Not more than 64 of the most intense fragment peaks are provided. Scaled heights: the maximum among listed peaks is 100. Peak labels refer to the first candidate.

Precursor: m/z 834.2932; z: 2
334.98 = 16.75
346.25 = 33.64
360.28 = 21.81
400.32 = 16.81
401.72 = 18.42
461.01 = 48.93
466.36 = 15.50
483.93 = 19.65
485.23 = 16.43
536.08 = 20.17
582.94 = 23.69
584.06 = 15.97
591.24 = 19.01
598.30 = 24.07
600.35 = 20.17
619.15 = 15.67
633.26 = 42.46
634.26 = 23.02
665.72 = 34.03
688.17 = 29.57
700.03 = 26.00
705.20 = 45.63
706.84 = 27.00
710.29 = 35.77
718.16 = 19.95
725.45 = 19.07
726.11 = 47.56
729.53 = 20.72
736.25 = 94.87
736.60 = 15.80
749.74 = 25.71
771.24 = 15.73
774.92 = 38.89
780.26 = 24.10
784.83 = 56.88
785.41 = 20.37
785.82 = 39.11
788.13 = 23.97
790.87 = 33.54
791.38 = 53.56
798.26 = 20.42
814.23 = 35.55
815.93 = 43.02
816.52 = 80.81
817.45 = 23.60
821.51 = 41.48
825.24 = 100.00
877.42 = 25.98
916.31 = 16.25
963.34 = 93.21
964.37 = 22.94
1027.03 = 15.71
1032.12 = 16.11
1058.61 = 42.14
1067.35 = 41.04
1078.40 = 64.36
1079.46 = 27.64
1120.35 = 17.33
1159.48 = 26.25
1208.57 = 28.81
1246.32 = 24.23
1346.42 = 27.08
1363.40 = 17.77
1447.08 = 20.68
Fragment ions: b(3)+ (346.25); b(4)+ (461.01); y(7)+ (619.15); b(6)-NH3+ (688.17); b(6)+ (705.20); y(9)+ (791.38); precursor-H2O++ (825.24); b(9)-H2O+ (916.31); y(11)+ (963.34); y(11)+ iso1 (964.37); y(12)+ (1078.40); y(12)+ iso1 (1079.46); b(11)+ (1120.35); b(14)+ (1363.40)
ID: DDDDEDGDGDADGATGK, near certain
Precursor mass error: +0.3 ppm; Source protein: Methionine aminopeptidase 2 (Metap2, O08663); Residues: 82-98; Organism: Mus musculus; Stretches of unproven order: G7-D8, G9-D10, D12-A14, T15-K17

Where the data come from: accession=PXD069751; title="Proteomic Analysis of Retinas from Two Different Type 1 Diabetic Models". The biological material was derived from Mus musculus. Sample conditions: material: retina. Enzymatic digestion was performed using trypsin. The mass spectrometer used was Orbitrap Eclipse, with CID as the fragmentation method. The fragment scans are low resolution (about ±0.5 m/z).